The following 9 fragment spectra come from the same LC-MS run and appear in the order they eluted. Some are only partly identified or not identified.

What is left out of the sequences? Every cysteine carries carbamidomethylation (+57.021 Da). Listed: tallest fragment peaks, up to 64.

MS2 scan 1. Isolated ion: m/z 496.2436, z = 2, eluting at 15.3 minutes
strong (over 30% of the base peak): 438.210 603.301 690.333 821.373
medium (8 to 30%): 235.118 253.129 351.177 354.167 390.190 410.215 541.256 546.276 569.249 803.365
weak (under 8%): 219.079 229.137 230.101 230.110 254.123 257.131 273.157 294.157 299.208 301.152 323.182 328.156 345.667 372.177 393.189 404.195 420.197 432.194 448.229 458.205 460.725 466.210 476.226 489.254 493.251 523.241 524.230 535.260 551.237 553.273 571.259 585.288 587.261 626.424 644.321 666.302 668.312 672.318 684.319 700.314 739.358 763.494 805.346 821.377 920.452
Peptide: unknown

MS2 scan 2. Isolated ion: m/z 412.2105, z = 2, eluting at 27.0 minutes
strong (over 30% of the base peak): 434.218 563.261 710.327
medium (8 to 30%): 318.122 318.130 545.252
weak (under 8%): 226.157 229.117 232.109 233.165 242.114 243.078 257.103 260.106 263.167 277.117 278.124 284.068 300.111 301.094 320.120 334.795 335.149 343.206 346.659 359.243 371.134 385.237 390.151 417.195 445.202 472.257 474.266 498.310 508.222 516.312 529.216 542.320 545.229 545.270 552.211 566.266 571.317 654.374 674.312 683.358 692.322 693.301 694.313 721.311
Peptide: no reliable match

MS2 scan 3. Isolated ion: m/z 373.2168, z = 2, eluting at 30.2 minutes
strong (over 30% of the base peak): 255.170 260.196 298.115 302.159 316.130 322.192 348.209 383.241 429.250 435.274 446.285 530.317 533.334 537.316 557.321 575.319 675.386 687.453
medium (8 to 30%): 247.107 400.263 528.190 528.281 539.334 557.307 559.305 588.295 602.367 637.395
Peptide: no peptide assigned

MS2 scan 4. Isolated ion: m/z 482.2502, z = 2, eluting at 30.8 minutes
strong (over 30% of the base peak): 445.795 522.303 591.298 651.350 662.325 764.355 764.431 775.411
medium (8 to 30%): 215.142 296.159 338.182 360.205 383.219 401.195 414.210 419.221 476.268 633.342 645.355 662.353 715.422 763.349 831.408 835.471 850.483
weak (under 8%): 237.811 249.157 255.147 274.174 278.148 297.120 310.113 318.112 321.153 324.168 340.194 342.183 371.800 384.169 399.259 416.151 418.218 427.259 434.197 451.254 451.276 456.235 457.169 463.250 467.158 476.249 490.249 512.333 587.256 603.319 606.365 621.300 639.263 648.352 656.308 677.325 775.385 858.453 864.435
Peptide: STLADMVAR, probability 0.80
Labelled peaks: 274.174: a3+ | 476.268: y4+ | 591.298: y5+ | 662.325: y6+ | 775.411: y7+ | 858.453: y8-H2O+
Looks chimeric with: EALEALYR, charge 2, m/z 482.76; its peaks: 338.182: y2+ | 522.303: y4+ | 651.350: y5+ | 764.431: y6+ | 835.471: y7+

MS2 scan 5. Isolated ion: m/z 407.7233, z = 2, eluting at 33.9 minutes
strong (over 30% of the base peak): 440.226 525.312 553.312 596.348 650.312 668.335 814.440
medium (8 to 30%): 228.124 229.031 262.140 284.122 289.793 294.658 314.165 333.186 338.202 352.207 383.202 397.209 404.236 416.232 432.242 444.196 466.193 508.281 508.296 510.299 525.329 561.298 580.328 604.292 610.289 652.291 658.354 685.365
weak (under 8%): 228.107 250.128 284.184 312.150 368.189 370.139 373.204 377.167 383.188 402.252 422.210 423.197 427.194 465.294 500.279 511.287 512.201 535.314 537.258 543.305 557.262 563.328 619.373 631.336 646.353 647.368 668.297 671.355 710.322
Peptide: none found

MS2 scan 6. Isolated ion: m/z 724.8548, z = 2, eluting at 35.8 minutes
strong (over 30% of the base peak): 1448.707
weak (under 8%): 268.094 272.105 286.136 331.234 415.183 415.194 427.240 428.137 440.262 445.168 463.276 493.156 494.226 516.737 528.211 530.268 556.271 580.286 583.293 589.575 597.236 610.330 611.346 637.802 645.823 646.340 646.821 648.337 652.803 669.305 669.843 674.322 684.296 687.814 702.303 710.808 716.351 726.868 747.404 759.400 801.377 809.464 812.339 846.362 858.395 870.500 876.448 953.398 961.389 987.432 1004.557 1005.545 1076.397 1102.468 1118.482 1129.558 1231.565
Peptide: unassigned

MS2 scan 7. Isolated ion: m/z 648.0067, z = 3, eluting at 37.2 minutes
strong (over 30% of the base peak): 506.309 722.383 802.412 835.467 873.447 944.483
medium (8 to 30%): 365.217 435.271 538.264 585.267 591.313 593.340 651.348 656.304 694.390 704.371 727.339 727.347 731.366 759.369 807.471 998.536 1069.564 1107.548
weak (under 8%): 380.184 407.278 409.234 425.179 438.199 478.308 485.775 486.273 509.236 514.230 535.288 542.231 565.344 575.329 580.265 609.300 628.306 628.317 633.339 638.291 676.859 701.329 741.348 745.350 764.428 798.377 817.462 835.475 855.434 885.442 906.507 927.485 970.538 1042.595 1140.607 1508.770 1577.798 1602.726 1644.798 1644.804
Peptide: not identified

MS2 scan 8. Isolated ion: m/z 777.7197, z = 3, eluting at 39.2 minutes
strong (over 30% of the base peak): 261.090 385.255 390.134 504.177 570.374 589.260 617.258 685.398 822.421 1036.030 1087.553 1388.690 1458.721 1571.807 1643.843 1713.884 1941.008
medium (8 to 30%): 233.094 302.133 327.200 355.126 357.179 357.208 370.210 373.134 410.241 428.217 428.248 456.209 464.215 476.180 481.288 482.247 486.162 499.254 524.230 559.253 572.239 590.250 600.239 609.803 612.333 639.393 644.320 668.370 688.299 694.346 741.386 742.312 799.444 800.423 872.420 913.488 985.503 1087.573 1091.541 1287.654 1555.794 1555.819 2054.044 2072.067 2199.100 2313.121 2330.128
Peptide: unidentified
Some peaks fit a peptide that may have been co-isolated: MEENLAALATAETWDNGKPIR, charge 3, m/z 777.39; its peaks: 261.090: b2+ | 385.255: y3+ | 390.134: b3+ | 504.177: b4+ | 570.374: y5+ | 617.258: b5+ | 688.299: b6+ | 799.444: y7+ | 872.420: b8+ | 1713.884: y16+ | 1941.008: y18+ | 2199.100: y20+

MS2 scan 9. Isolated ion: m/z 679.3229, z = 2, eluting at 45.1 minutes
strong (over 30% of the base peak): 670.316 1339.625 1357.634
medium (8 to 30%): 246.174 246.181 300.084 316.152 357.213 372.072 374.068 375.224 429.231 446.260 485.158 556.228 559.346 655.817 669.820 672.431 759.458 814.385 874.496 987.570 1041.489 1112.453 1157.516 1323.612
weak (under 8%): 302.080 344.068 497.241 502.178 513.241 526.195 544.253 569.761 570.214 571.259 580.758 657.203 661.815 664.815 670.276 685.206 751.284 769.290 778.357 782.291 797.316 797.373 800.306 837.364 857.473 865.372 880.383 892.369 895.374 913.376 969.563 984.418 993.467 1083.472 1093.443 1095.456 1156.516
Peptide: no reliable match

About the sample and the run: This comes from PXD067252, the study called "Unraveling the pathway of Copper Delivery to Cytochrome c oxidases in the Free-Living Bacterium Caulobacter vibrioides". The sample comes from Caulobacter vibrioides NA1000. Experimental condition: strain: NA1000; material: whole cells. The proteins had been digested by trypsin. Source instrument: timsTOF Pro.